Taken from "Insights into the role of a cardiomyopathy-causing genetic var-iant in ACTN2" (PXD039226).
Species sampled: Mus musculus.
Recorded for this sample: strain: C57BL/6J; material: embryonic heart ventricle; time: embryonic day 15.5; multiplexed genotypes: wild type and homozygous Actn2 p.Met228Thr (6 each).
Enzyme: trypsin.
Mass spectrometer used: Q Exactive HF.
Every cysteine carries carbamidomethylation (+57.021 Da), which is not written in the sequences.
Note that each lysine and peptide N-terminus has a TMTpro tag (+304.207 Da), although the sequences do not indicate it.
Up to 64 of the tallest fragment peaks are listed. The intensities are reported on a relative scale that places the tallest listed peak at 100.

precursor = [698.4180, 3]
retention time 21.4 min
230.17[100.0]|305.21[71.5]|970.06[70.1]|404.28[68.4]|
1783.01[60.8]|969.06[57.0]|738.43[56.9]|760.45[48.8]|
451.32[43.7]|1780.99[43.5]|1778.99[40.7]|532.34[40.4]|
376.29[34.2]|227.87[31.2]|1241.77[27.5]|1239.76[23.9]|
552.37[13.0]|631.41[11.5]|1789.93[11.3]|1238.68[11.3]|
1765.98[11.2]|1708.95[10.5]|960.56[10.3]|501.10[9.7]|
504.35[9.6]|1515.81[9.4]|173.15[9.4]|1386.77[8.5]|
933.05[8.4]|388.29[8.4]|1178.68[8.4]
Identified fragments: 451.32 y1 | 552.37 y2 | 738.43 y4 | 404.28 b1 | 532.34 b2 | 631.41 b3 | 760.45 b4 | 376.29 a1 | 504.35 a2 | 305.21 tag ion
Peptide: VQVEYKGETK
Confidence in the match: 0.99
Mods: only the fixed ones | Formula: C76[13C]21H160N16[15N]6O27 | Calculated mass: 2092.2350 Da | Mass error: -1.3 ppm | Explained intensity: 41% | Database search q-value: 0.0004 | Protein match: Heat shock cognate 71 kDa protein (Hspa8, P63017) | Protein's organism: Mus musculus